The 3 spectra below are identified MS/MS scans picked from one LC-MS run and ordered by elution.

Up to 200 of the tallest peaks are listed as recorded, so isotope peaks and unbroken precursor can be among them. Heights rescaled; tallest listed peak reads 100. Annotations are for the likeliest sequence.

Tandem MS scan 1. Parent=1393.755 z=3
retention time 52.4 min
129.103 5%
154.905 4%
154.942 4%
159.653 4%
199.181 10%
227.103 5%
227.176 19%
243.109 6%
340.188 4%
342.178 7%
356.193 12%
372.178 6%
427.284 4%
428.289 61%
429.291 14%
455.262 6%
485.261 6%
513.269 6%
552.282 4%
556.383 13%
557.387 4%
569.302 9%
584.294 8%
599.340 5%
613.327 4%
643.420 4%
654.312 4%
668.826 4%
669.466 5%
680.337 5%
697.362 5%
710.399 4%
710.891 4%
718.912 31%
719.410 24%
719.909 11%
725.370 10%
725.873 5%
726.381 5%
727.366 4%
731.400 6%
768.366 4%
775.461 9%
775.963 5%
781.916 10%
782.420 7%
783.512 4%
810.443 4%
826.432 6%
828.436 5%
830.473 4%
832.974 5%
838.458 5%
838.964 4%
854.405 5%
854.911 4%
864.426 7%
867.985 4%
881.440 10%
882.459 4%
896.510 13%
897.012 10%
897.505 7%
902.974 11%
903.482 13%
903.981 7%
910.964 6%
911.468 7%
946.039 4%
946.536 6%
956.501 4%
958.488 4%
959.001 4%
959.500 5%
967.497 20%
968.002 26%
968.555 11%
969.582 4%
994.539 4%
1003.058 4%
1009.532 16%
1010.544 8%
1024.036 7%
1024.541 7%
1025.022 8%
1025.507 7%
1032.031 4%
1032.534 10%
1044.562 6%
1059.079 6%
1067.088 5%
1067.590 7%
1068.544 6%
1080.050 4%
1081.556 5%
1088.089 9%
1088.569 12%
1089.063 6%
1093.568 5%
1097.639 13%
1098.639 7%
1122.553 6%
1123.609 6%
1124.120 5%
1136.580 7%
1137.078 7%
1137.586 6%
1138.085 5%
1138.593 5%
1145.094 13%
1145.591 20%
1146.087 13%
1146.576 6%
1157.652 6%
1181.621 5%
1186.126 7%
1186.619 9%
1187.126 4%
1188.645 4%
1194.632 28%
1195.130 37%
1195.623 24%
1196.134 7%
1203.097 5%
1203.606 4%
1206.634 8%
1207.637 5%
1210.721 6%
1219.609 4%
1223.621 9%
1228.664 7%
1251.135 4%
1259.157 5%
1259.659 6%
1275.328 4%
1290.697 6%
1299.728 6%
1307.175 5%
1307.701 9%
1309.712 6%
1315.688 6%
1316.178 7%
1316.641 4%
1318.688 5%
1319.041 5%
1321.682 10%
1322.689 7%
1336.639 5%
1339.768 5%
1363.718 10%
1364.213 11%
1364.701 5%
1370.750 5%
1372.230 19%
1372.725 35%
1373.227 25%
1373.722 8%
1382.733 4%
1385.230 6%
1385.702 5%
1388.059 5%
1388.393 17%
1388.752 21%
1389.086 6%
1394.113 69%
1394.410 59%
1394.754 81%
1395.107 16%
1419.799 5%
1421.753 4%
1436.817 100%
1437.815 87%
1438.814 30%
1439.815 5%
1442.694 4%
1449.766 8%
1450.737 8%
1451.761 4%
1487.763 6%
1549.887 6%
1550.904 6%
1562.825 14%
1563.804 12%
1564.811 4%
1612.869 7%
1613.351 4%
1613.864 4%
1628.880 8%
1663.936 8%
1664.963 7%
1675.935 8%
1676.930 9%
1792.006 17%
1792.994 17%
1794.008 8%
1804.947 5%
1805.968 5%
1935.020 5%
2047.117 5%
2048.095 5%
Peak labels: 1436.817: y13, 1437.815: y13 M+1, 428.289: y4, 1195.130: b21^2 M+1, 1372.725: b25^2 M+1, 718.912: y13^2, 1438.814: y13 M+2, 1194.632: b21^2, 968.002: b17^2 M+1, 1373.227: b25^2 M+2, 719.410: y13^2 M+1, 1195.623: b21^2 M+2, 1145.591: b20^2 M+1, 967.497: b17^2, 227.176: b2, 1372.230: b25^2, 1388.393: precursor-NH3^3 M+1, 1792.006: y17, 1562.825: b14, 429.291: y4 M+1, 1146.087: b20^2 M+2, 896.510: y17^2, 903.482: b16^2 M+1, 1145.094: b20^2, 556.383: y5, 1097.639: y10, 356.193: LQN internal, 1364.213: b25-NH3^2 M+1, 719.909: y13^2 M+2, 902.974: b16^2, 897.012: y17^2 M+1, 199.181: a2, 1363.718: b25-NH3^2, 725.370: b13^2, 781.916: b14^2, 1321.682: b12, 1186.619: b21-NH3^2 M+1, 1088.089: b19^2, 1676.930: b15 M+1, 775.461: y14^2, 1449.766: b13, 1206.634: b11, 1675.935: b15, 1663.936: y15, 1373.722: b25^2 M+3, 1024.541: b18^2 M+1, 1136.580: b20-NH3^2, 1196.134: b21^2 M+3, 897.505: y17^2 M+2, 1024.036: b18^2, 1098.639: y10 M+1, 903.981: b16^2 M+2, 1067.590: y20^2 M+1, 1186.126: b21-NH3^2, 782.420: b14^2 M+1, 342.178: QNV internal, 1322.689: b12 M+1, 1137.078: b20-NH3^2 M+1, 243.109: QN internal, 946.536: y18^2 M+1, 372.178: LEE internal, 1210.721: y11, 485.261: ILEE internal, 1315.688: b24^2, 455.262: LQNV internal, 1137.586: b20-NH3^2 M+2, 1549.887: y14, 1804.947: b16, 1067.088: y20^2, 1307.175: b24-NH3^2, 129.103: y1-H2O, 1419.799: y13-NH3, 1388.059: precursor-NH3^3, 227.103: PE internal, 726.381: b13^2 M+2, 1093.568: b10, 1138.085: b20-NH3^2 M+3, 725.873: b13^2 M+1, 1439.815: y13 M+3, 775.963: y14^2 M+1, 1207.637: b11 M+1, 669.466: y6, 828.436: b8, 1339.768: y12, 838.458: b15^2, 2047.117: b18, 599.340: b6, 1188.645: b11-H2O, 867.985: y16^2, 956.501: b9, 783.512: y7, 654.312: PEIENA internal, 958.488: b17-H2O^2, 838.964: b15^2 M+1, 810.443: b8-H2O, 1003.058: y19^2, 1187.126: b21-NH3^2 M+2, 994.539: y19-NH3^2, 557.387: y5 M+1, 710.399: y13-NH3^2, 946.039: y18^2, 340.188: IPE internal
Match: LLISGDTQQHLDQILEELQNVGANIPEIENANLKPALK (confidence 0.99)
Molecular formula: C183H304N50O61
Backbone bonds with an ion: 27 of 37
Order not fixed by the main ion series: I3-D6, T7-Q8, E29-A31, P35-K38

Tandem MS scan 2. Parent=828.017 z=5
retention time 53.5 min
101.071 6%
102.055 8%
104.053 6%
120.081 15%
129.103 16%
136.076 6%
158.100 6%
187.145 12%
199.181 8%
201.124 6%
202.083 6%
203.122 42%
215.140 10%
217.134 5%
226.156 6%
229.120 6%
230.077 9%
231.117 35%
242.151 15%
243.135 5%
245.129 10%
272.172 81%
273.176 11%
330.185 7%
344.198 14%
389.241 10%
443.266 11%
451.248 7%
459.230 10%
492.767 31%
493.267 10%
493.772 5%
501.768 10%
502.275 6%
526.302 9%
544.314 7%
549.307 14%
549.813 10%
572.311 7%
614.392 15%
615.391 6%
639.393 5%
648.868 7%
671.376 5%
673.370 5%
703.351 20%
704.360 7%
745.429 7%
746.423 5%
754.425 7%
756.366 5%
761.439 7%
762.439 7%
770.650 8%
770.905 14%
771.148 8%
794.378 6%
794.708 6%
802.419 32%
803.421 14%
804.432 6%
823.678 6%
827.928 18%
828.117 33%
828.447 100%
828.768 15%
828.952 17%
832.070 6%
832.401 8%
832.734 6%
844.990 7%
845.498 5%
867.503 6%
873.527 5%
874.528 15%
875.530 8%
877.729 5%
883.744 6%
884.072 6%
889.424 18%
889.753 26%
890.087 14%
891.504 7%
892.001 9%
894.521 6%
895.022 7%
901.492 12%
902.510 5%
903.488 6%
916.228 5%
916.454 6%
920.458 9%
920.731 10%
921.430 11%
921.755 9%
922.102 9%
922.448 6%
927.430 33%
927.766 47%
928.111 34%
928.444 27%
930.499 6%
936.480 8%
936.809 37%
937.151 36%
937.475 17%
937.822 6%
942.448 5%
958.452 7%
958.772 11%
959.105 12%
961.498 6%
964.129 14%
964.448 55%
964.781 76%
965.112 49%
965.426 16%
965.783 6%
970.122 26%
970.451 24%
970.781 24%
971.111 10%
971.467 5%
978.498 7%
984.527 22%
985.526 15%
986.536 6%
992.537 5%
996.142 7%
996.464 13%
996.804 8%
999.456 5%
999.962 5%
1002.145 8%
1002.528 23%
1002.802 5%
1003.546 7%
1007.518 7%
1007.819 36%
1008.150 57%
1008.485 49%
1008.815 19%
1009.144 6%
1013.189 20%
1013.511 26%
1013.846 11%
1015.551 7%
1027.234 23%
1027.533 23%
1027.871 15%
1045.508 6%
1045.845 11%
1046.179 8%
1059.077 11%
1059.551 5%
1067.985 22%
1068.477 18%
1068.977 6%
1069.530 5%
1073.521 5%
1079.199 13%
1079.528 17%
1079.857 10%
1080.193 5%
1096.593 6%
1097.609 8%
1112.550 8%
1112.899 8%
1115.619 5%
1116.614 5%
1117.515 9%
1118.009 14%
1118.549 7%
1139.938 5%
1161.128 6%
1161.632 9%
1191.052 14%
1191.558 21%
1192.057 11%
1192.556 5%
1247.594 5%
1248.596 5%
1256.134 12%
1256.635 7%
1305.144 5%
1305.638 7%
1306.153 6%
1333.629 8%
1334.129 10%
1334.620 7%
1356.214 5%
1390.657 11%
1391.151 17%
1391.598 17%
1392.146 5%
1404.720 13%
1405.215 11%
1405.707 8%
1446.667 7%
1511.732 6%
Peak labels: 1008.150: y25^3 M+1, 1008.485: y25^3 M+2, 927.766: y23^3 M+1, 203.122: a2, 1007.819: y25^3, 231.117: b2, 927.430: y23^3, 802.419: b7, 889.753: y22^3 M+1, 970.122: y24^3, 970.451: y24^3 M+1, 970.781: y24^3 M+2, 1002.528: b9, 984.527: b9-H2O, 1067.985: y17^2, 1191.558: y19^2 M+1, 703.351: b6, 1008.815: y25^3 M+3, 889.424: y22^3, 1391.151: y23^2 M+1, 1079.528: y27^3 M+1, 614.392: y5, 120.081: imm(F), 985.526: b9-H2O M+1, 803.421: b7 M+1, 344.198: PFV internal, 890.087: y22^3 M+2, 1191.052: y19^2, 1118.009: y18^2 M+1, 1079.199: y27^3, 901.492: b8, 1390.657: y23^2, 443.266: PFVV internal, 1192.057: y19^2 M+2, 1045.845: y26^3 M+1, 389.241: y3, 459.230: b4, 971.111: y24^3 M+3, 1079.857: y27^3 M+2, 1334.129: y22^2 M+1, 1117.515: y18^2, 832.401: y20^3 M+1, 1333.629: y22^2, 1097.609: b10-H2O, 102.055: imm(E), 1046.179: y26^3 M+2, 544.314: PFVVT internal, 330.185: b3, 745.429: y6, 704.360: b6 M+1, 1334.620: y22^2 M+2, 104.053: imm(M), 986.536: b9-H2O M+2, 832.070: y20^3, 101.071: imm(Q), 794.708: y19^3 M+1, 832.734: y20^3 M+2, 1045.508: y26^3, 794.378: y19^3, 615.391: y5 M+1, 136.076: imm(Y), 999.456: y16^2, 1115.619: b10, 1192.556: y19^2 M+3, 1080.193: y27^3 M+3, 1247.594: y20^2, 999.962: y16^2 M+1, 1116.614: b10 M+1, 243.135: y2-H2O, 873.527: y7
Match: MVVEPFVVTILQNGDIFVHDYEESEENEKMPKKEI (confidence 0.99)
Molecular formula: C185H287N43O60S2
Backbone bonds with an ion: 20 of 34
Order not fixed by the main ion series: M1-V2, P5-F6, G14-D15, D20-E28, P31-K32, K33-I35

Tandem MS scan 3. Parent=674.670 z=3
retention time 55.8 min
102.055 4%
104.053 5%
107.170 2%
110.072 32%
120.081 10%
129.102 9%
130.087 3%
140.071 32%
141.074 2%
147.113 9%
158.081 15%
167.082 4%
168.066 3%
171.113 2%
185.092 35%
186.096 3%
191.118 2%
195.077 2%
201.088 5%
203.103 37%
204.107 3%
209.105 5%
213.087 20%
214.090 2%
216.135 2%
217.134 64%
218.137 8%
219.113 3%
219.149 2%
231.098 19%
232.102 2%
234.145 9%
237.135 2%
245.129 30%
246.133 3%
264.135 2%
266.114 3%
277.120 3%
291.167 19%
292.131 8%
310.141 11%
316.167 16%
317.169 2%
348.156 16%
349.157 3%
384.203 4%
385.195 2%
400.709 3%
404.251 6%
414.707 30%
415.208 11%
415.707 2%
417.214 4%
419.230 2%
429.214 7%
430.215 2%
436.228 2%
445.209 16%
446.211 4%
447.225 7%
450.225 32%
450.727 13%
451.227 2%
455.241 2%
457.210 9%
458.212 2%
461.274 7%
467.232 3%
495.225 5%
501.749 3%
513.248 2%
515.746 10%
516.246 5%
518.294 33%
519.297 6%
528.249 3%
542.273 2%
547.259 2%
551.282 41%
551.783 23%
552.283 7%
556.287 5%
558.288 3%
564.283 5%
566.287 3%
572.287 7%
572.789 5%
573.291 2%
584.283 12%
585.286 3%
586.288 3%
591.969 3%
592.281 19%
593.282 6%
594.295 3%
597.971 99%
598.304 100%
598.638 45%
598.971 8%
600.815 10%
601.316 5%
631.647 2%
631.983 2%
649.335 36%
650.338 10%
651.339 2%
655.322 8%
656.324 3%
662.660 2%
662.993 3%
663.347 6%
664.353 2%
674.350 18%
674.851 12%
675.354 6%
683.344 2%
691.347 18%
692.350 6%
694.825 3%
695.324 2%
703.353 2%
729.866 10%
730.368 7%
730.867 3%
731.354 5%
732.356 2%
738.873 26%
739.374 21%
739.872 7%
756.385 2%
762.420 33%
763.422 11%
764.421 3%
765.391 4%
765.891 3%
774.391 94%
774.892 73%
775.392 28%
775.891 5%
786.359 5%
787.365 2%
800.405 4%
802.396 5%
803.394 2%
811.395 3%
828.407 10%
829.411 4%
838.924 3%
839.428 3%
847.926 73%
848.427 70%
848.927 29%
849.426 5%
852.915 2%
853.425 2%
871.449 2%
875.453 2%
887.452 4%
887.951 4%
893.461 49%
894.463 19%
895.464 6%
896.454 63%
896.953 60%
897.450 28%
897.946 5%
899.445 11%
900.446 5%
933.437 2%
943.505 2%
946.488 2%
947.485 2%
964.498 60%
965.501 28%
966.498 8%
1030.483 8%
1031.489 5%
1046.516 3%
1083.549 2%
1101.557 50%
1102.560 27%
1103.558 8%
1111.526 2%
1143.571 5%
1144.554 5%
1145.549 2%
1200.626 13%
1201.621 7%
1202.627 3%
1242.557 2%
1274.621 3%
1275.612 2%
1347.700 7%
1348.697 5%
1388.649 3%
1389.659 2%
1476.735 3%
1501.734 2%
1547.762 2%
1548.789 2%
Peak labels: 598.304: y17^3 M+1, 597.971: y17^3, 774.391: y15^2, 774.892: y15^2 M+1, 847.926: y16^2, 848.427: y16^2 M+1, 217.134: PF-CO internal, 896.454: y17^2, 896.953: y17^2 M+1, 964.498: y10, 1101.557: y11, 893.461: y9, 598.638: y17^3 M+2, 551.282: y11^2, 203.103: a2, 649.335: y7, 518.294: y6, 762.420: y8, 110.072: imm(H), 245.129: PF internal, 848.927: y16^2 M+2, 775.392: y15^2 M+2, 897.450: y17^2 M+2, 965.501: y10 M+1, 1102.560: y11 M+1, 738.873: y14^2, 551.783: y11^2 M+1, 739.374: y14^2 M+1, 213.087: b2-H2O, 592.281: PFAEF internal, 231.098: b2, 894.463: y9 M+1, 291.167: y3, 691.347: PFAEFV internal, 348.156: FAE internal, 445.209: PFAE internal, 316.167: y7-H2O^2, 1200.626: y12, 763.422: y8 M+1, 310.141: b3-H2O, 600.815: y12^2, 120.081: imm(F), 729.866: y14-H2O^2, 650.338: y7 M+1, 234.145: y2, 129.102: y1-H2O, 147.113: y1, 457.210: b4-H2O, 598.971: y17^3 M+3, 966.498: y10 M+2, 1103.558: y11 M+2, 218.137: PF-CO internal M+1, 1201.621: y12 M+1, 552.283: y11^2 M+2, 1347.700: y13, 461.274: y5, 730.368: y14-H2O^2 M+1, 447.225: AEFV internal, 739.872: y14^2 M+2, 692.350: PFAEFV internal M+1, 404.251: y4, 519.297: y6 M+1, 895.464: y9 M+2, 593.282: PFAEF internal M+1, 495.225: FAEF internal, 601.316: y12^2 M+1, 849.426: y16^2 M+3, 201.088: AE internal, 775.891: y15^2 M+3, 104.053: imm(M), 897.946: y17^2 M+3, 1348.697: y13 M+1, 209.105: HA internal, 102.055: a1, 446.211: PFAE internal M+1, 417.214: TPFA internal, 384.203: FVH internal, 887.951: y17-H2O^2 M+1, 887.452: y17-H2O^2, 765.391: y15-H2O^2, 528.249: b5-H2O, 765.891: y15-H2O^2 M+1, 246.133: PF internal M+1, 838.924: y16-H2O^2, 219.113: FA internal, 839.428: y16-H2O^2 M+1, 277.120: EF internal, 730.867: y14-H2O^2 M+2, 1476.735: y14, 204.107: a2 M+1, 349.157: FAE internal M+1, 764.421: y8 M+2, 130.087: y1-NH3, 1202.627: y12 M+2, 1083.549: y11-H2O, 513.248: EFVH internal, 651.339: y7 M+2, 237.135: VH internal, 1547.762: y15, 214.090: b2-H2O M+1, 542.273: y11-H2O^2, 458.212: b4-H2O M+1, 875.453: y9-H2O, 455.241: FVHA internal, 1111.526: b10-H2O, 171.113: GL internal, 947.485: y10-H2O M+1, 191.118: FA-CO internal, 1242.557: b11-H2O, 216.135: y2-H2O, 946.488: y10-H2O, 232.102: b2 M+1
Match: ETPFAEFVHAMLMGGLGSK (confidence 0.99)
Molecular formula: C91H140N22O26S2
Backbone bonds with an ion: 17 of 18
Order not fixed by the main ion series: E1-T2

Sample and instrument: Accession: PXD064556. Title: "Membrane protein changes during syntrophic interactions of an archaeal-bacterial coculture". Species in the dataset: Nitratidesulfovibrio vulgaris str. Hildenborough and Methanococcus maripaludis S2. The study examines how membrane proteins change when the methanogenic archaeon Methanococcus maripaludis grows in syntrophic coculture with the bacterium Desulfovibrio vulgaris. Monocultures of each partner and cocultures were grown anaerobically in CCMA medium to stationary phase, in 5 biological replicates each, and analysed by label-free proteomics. Experimental condition: treatment: monoculture; material: whole cells; medium: CCMA medium, anaerobic, 37 °C; time: stationary phase. The enzyme used for digestion was trypsin. Fragment spectra were generated by HCD and measured on Orbitrap Exploris 480.